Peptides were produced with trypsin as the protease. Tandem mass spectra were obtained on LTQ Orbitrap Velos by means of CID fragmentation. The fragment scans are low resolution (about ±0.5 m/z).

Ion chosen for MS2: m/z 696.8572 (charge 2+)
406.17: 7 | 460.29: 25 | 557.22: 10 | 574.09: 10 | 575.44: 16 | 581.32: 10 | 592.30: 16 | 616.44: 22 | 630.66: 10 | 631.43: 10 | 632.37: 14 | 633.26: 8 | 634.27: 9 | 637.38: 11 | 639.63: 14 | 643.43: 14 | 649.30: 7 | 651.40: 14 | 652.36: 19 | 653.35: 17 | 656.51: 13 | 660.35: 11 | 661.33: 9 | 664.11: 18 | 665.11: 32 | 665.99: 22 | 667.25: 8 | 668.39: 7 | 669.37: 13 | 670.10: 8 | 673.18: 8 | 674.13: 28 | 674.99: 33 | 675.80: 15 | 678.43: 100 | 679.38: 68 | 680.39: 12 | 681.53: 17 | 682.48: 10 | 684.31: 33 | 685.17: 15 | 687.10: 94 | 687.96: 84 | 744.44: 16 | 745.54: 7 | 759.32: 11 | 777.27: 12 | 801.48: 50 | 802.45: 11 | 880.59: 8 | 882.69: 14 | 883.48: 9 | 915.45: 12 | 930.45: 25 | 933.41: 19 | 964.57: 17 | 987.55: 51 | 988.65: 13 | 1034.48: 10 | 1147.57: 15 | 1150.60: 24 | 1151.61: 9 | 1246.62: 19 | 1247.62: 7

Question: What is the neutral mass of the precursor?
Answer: (m/z − 1.00728) × 2 = 1391.700 Da.

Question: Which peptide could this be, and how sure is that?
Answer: GGQYGEGGAGVTIVK
Estimated probability: 0.99

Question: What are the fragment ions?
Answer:
460.29 → y4
616.44 → y6 +GV
744.44 → y8 +GA
801.48 → y9 +G
930.45 → y10 +E
987.55 → y11 +G
1150.60 → y12 +Y
406.17 → b4
592.30 → b6 +GE
649.30 → b7 +G
777.27 → b9 +GA
933.41 → b11 +GV
1034.48 → b12 +T
1147.57 → b13 +I
1246.62 → b14 +V
759.32 → b9-H2O
915.45 → b11-H2O
745.54 → y8 iso1
802.45 → y9 iso1
988.65 → y11 iso1
1151.61 → y12 iso1
1247.62 → b14 iso1

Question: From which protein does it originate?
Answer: Endonuclease MutS2 (mutS2, Q189Q3), residues 776 to 790.

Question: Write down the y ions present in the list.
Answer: y4, y6, y8, y9, y10, y11 and y12.